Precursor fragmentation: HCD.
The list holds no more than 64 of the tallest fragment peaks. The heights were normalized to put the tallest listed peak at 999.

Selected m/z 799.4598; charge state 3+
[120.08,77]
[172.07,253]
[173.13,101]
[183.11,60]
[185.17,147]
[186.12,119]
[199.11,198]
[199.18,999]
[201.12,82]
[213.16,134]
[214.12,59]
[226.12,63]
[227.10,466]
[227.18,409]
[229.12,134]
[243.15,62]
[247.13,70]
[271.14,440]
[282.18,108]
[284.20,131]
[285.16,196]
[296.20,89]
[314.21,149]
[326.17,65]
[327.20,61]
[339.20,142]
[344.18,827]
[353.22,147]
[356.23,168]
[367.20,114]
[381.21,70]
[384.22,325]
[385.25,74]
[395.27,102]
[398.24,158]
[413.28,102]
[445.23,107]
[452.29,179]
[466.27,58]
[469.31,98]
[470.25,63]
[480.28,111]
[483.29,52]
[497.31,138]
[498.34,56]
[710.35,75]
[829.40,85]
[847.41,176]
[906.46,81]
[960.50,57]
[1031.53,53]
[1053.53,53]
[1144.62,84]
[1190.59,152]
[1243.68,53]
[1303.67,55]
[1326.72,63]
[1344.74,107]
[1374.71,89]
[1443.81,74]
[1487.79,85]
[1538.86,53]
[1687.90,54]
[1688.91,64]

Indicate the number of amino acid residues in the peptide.
Residue count: 22.

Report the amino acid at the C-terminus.
Valine (V)

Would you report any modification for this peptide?
Modifications to report: none.

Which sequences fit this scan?
LLGNVLVTVLAIHFGKEFTPEV
How sure: high

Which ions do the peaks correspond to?
F immonium at 120.08, GN internal at 172.07, VT-CO internal at 173.13, VT-H2O internal at 183.11, VL-CO internal at 185.17, GK internal at 186.12, TP internal at 199.11, a(2) at 199.18, VT internal at 201.12, VL internal at 213.16, NV internal at 214.12, PE internal at 227.10, b(2) at 227.18, y(2)-H2O at 229.12, y(2) at 247.13, GNV internal at 271.14, b(3) at 284.20, LGN internal at 285.16, LVT-H2O internal at 296.20, LVT internal at 314.21, y(3)-H2O at 326.17, NVL internal at 327.20, y(3) at 344.18, b(4)-NH3 at 381.21, LGNV internal at 384.22, TVLA internal at 385.25, b(4) at 398.24, VLVT internal at 413.28, y(4) at 445.23, a(5) at 469.31, HFGK internal at 470.25, b(5)-NH3 at 480.28, b(5) at 497.31, y(8) at 906.46, y(9) at 1053.53, y(10) at 1190.59, y(11) at 1303.67, y(12) at 1374.71, y(13) at 1487.79, y(15) at 1687.90, y(15) M+1 at 1688.91

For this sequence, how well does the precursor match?
A theoretical m/z of 799.4578 puts the error at +2.5 ppm.

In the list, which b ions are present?
b2, b3, b4 and b5.

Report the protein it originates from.
Hemoglobin subunit gamma-2 (HBG2, P69892), residues 106 to 127; the same sequence is also encoded elsewhere (other genes: 1).